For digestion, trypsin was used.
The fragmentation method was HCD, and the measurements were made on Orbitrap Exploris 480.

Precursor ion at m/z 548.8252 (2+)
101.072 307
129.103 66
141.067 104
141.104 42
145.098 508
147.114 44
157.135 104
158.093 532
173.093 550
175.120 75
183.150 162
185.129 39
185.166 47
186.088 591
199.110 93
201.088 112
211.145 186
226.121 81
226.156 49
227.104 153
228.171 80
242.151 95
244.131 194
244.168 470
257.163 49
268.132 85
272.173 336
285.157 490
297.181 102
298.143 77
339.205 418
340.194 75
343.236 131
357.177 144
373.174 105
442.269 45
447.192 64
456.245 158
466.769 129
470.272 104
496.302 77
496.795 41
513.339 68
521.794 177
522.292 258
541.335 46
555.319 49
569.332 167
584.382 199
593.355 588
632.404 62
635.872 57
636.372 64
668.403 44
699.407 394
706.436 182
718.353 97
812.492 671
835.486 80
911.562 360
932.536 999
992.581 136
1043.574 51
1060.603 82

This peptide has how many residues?
Length: 11 residues.

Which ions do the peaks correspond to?
147.114	y1 +K
244.168	y2 +P
343.236	y3 +V
513.339	y5 +GI
584.382	y6 +A
699.407	y7 +D
812.492	y8 +L
911.562	y9 +V
186.088	b2 +NA
285.157	b3 +V
129.103	y1-H2O
226.156	y2-H2O
268.132	b3-NH3
158.093	a2
257.163	a3
242.151	AGI internal
357.177	LDAG internal

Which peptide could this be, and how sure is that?
NAVLDAGIVPK (near certain, 99%)
Further peaks fit a co-eluting peptide: TAAEPLQPELPAHLR [z=3] - b2 173.093, y1 175.120, b3 244.131, b4 373.174, y4 496.302, y5 593.355, y6 706.436, y7 835.486, y8 932.536, y9 1060.603